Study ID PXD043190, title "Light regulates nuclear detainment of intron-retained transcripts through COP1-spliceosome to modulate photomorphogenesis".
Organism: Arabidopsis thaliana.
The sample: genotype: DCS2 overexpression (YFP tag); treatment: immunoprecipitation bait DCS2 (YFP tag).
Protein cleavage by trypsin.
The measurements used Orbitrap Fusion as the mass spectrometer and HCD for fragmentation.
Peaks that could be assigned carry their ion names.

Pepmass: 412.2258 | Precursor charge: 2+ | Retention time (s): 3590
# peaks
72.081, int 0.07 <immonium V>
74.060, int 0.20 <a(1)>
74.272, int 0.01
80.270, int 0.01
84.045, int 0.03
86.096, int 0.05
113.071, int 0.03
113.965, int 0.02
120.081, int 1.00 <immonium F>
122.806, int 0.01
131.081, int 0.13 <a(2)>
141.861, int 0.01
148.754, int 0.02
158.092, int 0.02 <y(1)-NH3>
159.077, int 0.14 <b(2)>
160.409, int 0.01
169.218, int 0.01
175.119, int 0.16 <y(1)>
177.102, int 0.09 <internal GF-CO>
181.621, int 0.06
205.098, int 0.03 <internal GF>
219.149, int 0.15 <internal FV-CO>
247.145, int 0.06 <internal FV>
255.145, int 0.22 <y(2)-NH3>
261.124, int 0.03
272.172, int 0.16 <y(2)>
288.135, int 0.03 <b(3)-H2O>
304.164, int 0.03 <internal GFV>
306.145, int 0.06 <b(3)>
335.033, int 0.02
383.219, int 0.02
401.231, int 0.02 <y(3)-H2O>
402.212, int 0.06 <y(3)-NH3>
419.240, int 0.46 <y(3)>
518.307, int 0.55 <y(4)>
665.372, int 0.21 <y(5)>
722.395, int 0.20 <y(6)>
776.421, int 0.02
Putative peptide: TGFVFPR - almost certain, 99%
Mods: none
Monoisotopic mass: 822.4388 Da
Intensity explained: 92%
Measured neutral mass: 822.437 Da